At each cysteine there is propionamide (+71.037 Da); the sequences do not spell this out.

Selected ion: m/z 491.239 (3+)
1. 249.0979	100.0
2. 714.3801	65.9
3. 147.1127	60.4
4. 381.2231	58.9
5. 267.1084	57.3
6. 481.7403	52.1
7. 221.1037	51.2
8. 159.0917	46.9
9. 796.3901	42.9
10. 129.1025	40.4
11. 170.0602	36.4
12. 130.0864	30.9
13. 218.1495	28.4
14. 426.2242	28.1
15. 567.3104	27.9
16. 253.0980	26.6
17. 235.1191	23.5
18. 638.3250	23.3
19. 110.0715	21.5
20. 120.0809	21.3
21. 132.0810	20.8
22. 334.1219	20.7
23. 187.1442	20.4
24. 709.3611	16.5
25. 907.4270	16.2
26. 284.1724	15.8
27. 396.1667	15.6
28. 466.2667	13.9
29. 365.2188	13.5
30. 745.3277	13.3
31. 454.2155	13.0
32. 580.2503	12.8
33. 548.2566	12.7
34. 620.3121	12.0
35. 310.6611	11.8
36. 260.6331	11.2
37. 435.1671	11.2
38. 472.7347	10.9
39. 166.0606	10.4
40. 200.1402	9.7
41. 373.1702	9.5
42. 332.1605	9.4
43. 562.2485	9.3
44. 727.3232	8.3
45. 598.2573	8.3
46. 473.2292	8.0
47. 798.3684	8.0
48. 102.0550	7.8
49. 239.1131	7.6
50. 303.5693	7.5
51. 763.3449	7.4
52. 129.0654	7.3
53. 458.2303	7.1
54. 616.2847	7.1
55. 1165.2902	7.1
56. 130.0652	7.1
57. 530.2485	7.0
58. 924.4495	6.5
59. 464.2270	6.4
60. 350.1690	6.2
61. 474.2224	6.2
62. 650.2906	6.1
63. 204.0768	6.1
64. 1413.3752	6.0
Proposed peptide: WM(ox)TIQSAEQPHK (confidence 99%)
Mods: oxidation on M2 | Theoretical neutral mass: 1470.6925 Da | Share of listed intensity explained: 38% | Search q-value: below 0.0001 | Residues the ladder does not order: W1-M2, E8-Q9
Fragment annotation: 102.06 = imm. E | 110.07 = imm. H | 129.10 = y1-H2O | 130.09 = y1-NH3 | 147.11 = y1 | 159.09 = imm. W | 284.17 = y2 | 310.66 = y5-H2O²⁺ | 334.12 = b2 | 381.22 = y3 | 435.17 = b3 | 454.22 = y8-NH3²⁺ | 530.25 = b4-H2O | 548.26 = b4 | 620.31 = y5-H2O | 638.33 = y5 | 709.36 = y6 | 745.33 = b6-H2O | 763.34 = b6 | 796.39 = y7 | 907.43 = y8-NH3 | 924.45 = y8

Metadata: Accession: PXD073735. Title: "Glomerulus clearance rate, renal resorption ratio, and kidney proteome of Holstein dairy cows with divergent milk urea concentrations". Sample organism: Bos taurus. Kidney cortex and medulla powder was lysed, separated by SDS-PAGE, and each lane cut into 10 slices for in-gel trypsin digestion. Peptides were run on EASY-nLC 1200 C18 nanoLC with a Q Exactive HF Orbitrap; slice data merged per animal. Sample conditions: strain: German Holstein; material: kidney cortex and medulla; medium: total mixed ration, 15% crude protein. The digesting enzyme was trypsin. Instrument of acquisition: Q Exactive HF.